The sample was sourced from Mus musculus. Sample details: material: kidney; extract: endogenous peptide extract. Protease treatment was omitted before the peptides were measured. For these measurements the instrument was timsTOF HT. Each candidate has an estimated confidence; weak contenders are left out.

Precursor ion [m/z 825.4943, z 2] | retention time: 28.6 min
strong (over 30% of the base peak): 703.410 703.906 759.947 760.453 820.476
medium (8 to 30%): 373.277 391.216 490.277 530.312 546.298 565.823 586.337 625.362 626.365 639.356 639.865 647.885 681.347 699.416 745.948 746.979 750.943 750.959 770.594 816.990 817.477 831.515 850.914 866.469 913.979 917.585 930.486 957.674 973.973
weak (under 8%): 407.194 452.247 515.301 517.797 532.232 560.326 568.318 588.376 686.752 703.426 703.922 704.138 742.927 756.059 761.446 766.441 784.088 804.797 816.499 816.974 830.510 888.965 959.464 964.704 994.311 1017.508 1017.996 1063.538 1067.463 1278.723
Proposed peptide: AHKLRVDPVNFKLL, probable
Mods: none | Elemental formula: C77H128N22O18 | Intensity explained: 48% | Bonds covered: 5 of 13 | Precursor neutral mass: 1648.974 Da | Order not fixed by the main ion series: A1-D7, P8-N10
Interpreted peaks: b13^2 isotope = 760.453, b13^2 = 759.947, b12^2 isotope = 703.906, b7 = 820.476, b12^2 = 703.410, b11^2 = 639.356, y3 = 373.277, b13-H2O^2 = 750.943, b10^2 = 565.823, internal PVNFKL = 699.416, b5-H2O = 588.376, y7 = 830.510